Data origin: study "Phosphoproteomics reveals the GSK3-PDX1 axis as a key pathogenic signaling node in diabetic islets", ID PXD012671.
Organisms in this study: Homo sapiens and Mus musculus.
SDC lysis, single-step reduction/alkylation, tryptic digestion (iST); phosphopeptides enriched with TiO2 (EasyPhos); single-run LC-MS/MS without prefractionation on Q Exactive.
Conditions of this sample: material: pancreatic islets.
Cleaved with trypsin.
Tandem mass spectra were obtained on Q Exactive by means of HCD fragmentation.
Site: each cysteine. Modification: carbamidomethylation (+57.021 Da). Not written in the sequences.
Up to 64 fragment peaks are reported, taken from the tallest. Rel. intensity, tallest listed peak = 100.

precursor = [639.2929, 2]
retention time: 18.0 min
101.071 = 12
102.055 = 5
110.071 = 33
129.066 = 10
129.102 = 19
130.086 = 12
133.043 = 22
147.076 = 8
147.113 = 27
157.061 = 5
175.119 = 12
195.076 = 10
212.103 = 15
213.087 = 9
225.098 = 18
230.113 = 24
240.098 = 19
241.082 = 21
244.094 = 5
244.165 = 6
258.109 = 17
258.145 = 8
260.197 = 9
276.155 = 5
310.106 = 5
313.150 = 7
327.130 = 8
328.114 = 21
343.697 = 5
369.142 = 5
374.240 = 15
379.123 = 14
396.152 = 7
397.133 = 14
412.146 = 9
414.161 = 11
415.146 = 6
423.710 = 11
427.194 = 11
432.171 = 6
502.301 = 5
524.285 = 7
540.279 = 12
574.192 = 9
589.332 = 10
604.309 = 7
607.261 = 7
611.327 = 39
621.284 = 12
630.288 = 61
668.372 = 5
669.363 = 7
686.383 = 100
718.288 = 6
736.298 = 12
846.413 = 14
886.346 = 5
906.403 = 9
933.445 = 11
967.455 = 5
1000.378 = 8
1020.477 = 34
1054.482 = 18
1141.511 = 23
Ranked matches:
1. QESSCPSQNLK	99%
Modifications: only the fixed ones; Share of listed intensity explained: 62%; Bond coverage: 9 of 10; From protein: DCC-interacting protein 13-beta (APPL2, Q8NEU8); Protein positions: 408-418; Organism: Homo sapiens; Residues the ladder does not order: Q1-E2
Fragment ions:
101.071 = 12 = a_1
102.055 = 5 = Imm-E
110.071 = 33 = n/a
129.066 = 10 = n/a
129.102 = 19 = y_1-H2O
130.086 = 12 = y_1-NH3
133.043 = 22 = Imm-C(cam)
147.076 = 8 = n/a
147.113 = 27 = y_1
157.061 = 5 = n/a
175.119 = 12 = n/a
195.076 = 10 = n/a
212.103 = 15 = n/a
213.087 = 9 = n/a
225.098 = 18 = n/a
230.113 = 24 = a_2
240.098 = 19 = b_2-H2O
241.082 = 21 = b_2-NH3
244.094 = 5 = n/a
244.165 = 6 = n/a
258.109 = 17 = b_2
258.145 = 8 = n/a
260.197 = 9 = y_2
276.155 = 5 = n/a
310.106 = 5 = n/a
313.150 = 7 = int PSQ
327.130 = 8 = b_3-H2O
328.114 = 21 = b_3-NH3
343.697 = 5 = y_6^2+
369.142 = 5 = n/a
374.240 = 15 = y_3
379.123 = 14 = n/a
396.152 = 7 = n/a
397.133 = 14 = n/a
412.146 = 9 = n/a
414.161 = 11 = b_4-H2O
415.146 = 6 = b_4-NH3
423.710 = 11 = y_7^2+
427.194 = 11 = int PSQN
432.171 = 6 = b_4
502.301 = 5 = y_4
524.285 = 7 = n/a
540.279 = 12 = int PSQNL
574.192 = 9 = b_5-H2O
589.332 = 10 = y_5
604.309 = 7 = n/a
607.261 = 7 = n/a
611.327 = 39 = n/a
621.284 = 12 = n/a
630.288 = 61 = precursor-H2O^2+
668.372 = 5 = y_6-H2O
669.363 = 7 = y_6-NH3
686.383 = 100 = y_6
718.288 = 6 = n/a
736.298 = 12 = n/a
846.413 = 14 = y_7
886.346 = 5 = n/a
906.403 = 9 = n/a
933.445 = 11 = y_8
967.455 = 5 = n/a
1000.378 = 8 = b_9-H2O
1020.477 = 34 = y_9
1054.482 = 18 = n/a
1141.511 = 23 = n/a